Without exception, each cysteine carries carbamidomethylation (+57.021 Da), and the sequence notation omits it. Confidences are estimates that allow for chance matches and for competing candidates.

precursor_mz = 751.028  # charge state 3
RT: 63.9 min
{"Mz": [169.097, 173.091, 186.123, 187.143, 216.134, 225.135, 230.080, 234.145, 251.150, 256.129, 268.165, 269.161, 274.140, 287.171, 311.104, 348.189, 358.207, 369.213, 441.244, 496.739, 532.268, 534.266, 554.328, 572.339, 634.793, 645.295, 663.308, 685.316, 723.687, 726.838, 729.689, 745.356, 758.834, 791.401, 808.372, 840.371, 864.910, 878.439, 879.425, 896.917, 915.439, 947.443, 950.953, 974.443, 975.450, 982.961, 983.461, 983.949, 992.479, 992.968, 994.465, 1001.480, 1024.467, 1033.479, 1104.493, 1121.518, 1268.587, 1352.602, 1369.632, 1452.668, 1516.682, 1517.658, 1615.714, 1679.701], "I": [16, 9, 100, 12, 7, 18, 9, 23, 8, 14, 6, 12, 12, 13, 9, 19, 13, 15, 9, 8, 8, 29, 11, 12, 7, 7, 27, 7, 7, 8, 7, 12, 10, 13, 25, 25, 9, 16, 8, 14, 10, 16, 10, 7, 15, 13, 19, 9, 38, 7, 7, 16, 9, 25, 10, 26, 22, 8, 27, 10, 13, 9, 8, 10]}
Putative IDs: {"GKTATIYM[Oxidation]TFENSKEWNSK": "99%"}
Theoretical neutral mass: 2250.0627 Da | Explained intensity: 85% | Backbone bonds with an ion: 16 of 18 | Protein match: Spore coat protein GerQ (BATR1942_16855, A0ABM5M289) | Organism: Bacillus atrophaeus | Measured neutral mass: 2250.062 Da | Residues the ladder does not order: G1-K2, S18-K19
Identified fragments: 186.123 = b2, 992.479 = y8, 534.266 = y4, 1369.632 = y11, 663.308 = y5, 1121.518 = y9, 840.371 = y13(2+), 808.372 = y13-CH4SO(2+), 1033.479 = y17(2+), 234.145 = y2, 1268.587 = y10, 983.461 = y16(2+) M+1, 348.189 = y3, 1001.480 = y17-CH4SO(2+), 947.443 = y15(2+), 878.439 = y7, 169.097 = b2-NH3, 975.450 = y8-NH3, 256.129 = internal TAT-H2O, 896.917 = y14(2+), 982.961 = y16(2+), 1516.682 = y12, 358.207 = b4, 791.401 = y6, 287.171 = b3, 745.356 = precursor-NH3(3+), 269.161 = b3-H2O, 572.339 = b6, 274.140 = internal TAT, 554.328 = b6-H2O, 915.439 = y15-CH4SO(2+), 1452.668 = y12-CH4SO, 950.953 = y16-CH4SO(2+), 758.834 = y12(2+), 1104.493 = y9-NH3, 1024.467 = y17-H2O(2+), 441.244 = b5-H2O, 864.910 = y14-CH4SO(2+), 311.104 = internal YM[Oxidation], 173.091 = internal TA, 496.739 = y8(2+), 1352.602 = y11-NH3, 726.838 = y12-CH4SO(2+), 974.443 = y16-NH3(2+), 216.134 = y2-H2O, 729.689 = precursor-CH4SO(3+), 685.316 = y11(2+), 634.793 = y10(2+), 645.295 = y5-H2O

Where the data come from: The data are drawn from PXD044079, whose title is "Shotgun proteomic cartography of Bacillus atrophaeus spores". The sample under study is from Bacillus atrophaeus ATCC 9372. Conditions of this sample: strain: ATCC 9372; material: spores; extract: SDS-PAGE single band, trypsin digest. The peptides result from digestion with trypsin. Instrument of acquisition: Q Exactive HF.